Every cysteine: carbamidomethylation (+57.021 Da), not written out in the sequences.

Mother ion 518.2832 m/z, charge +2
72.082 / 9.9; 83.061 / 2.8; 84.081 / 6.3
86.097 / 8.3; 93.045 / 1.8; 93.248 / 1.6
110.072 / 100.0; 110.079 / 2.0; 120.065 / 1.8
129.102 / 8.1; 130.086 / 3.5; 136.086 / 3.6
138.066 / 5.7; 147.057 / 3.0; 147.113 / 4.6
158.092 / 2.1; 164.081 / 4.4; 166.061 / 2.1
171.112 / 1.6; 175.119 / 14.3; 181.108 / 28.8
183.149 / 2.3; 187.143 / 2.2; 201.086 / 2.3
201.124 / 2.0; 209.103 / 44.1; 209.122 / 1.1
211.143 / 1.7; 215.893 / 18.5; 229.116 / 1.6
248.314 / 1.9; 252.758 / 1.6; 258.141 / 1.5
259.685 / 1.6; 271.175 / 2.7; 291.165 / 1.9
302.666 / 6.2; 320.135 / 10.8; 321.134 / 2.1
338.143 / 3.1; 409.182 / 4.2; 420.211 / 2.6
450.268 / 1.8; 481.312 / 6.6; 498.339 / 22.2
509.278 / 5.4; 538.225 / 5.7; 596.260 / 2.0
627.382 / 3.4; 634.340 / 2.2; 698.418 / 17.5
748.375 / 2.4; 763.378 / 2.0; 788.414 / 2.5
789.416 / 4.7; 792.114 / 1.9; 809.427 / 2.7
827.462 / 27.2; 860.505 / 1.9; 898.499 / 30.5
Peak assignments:
y1 175.12
y4 498.34
y5 627.38
y6 698.42
y7 827.46
y8 898.50
b2 209.10
b3 338.14
b4 409.18
b5 538.23
y1-NH3 158.09
y2-NH3 271.18
y4-NH3 481.31
b3-H2O 320.14
a2 181.11
precursor-H2O^2 509.28
PL-CO internal 183.15
AE internal 201.09
PL internal 211.14
imm L/I 86.10
imm H 110.07
Top hit: HAEAEPLLR (almost certain)
Mods: none
Bonds covered: 6 of 8
Organism: Echinococcus multilocularis
Observed mass: 1034.552 Da

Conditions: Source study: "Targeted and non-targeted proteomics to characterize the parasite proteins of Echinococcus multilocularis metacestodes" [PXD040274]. Sample organism: Echinococcus multilocularis. Recorded for this sample: material: metacestode vesicle tissue; method: nanoLC C18, Q Exactive, data-dependent label-free. The protein sample was treated with trypsin for digestion. Fragmentation technique: HCD.